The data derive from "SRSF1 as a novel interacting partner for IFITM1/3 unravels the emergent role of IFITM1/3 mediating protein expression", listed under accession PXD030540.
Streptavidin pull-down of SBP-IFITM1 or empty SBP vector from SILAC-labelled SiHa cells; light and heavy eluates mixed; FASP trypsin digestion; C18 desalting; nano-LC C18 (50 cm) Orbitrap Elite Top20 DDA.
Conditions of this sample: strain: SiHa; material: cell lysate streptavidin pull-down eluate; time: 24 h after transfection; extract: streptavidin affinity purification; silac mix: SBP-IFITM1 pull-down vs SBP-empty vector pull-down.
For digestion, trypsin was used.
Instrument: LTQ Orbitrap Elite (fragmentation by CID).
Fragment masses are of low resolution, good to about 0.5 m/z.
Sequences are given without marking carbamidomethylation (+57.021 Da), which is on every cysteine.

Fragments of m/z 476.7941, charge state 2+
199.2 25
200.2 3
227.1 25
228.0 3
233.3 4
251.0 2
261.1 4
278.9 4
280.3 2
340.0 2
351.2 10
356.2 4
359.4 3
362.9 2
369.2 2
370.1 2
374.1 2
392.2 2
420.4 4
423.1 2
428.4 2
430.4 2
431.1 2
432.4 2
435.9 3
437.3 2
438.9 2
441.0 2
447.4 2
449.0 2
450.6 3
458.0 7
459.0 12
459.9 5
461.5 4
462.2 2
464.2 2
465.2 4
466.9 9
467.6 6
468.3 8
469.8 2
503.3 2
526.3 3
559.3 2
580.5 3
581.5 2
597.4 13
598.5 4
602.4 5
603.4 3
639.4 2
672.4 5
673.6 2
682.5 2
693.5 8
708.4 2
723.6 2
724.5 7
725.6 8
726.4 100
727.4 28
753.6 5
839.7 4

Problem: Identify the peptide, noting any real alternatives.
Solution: IIEFVPTK[+6.0201], probability 0.99

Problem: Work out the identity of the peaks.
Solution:
| m/z | ion |
|---|---|
| 199.2 | a2 |
| 227.1 | b2 |
| 351.2 | y3 |
| 356.2 | b3 |
| 503.3 | b4 |
| 597.4 | y5 |
| 598.5 | y5 isotope |
| 602.4 | b5 |
| 603.4 | b5 isotope |
| 708.4 | y6-H2O |
| 726.4 | y6 |
| 727.4 | y6 isotope |